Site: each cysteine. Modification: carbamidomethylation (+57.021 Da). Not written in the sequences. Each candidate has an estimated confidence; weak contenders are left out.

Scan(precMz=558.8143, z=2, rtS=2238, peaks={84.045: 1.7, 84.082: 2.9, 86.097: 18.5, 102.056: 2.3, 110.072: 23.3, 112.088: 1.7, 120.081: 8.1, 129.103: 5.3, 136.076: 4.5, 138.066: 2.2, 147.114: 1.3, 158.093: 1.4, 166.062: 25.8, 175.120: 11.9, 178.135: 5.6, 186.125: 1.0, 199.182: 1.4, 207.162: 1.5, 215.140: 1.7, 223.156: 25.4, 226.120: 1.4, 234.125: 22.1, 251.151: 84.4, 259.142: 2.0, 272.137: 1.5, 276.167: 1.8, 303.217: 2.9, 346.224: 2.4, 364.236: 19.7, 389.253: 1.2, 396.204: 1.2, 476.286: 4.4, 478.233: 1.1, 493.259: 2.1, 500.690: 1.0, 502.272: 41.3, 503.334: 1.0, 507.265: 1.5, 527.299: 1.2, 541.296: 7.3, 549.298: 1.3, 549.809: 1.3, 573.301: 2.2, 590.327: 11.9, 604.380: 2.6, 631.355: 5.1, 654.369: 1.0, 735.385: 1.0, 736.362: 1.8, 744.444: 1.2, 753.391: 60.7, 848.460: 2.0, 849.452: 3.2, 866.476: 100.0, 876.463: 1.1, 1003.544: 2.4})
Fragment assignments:
175.12 y_1 +R
276.17 y_2 +T
389.25 y_3 +L
476.29 y_4 +S
590.33 y_5 +N
753.39 y_6 +Y
866.48 y_7 +L
1003.54 y_8 +H
502.27 y_8++
251.15 b_2 +LH
364.24 b_3 +L
527.30 b_4 +Y
158.09 y_1-NH3
259.14 y_2-NH3
573.30 y_5-NH3
735.39 y_6-H2O
736.36 y_6-NH3
848.46 y_7-H2O
849.45 y_7-NH3
346.22 b_3-H2O
223.16 a_2
549.81 prec-H2O++
215.14 LT internal
478.23 LYNS internal
86.10 L/I immonium
110.07 H immonium
112.09 R-NH3 immonium
136.08 Y immonium
Top candidate: LHLYNSLTR
Conf.: 0.99
Theoretical neutral mass: 1115.6087 Da
Matched intensity: 79%
Bonds covered: 8 of 8
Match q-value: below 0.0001
Protein match: Cysteine--tRNA ligase, cytoplasmic (CARS1, P49589)
Protein positions: 29-37
Precursor neutral mass: 1115.614 Da

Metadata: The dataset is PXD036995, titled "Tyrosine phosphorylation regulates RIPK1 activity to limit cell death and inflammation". The biological material was derived from Homo sapiens. Recorded for this sample: strain: HEK293T; material: cells; genotype: overexpression of Flag-tagged human RIPK1; treatment: anti-Flag pull-down of Flag-RIPK1; extract: anti-Flag immunoprecipitate, in-gel tryptic digest. The peptides result from digestion with trypsin. Instrument used: Orbitrap Fusion. Fragmentation used: HCD.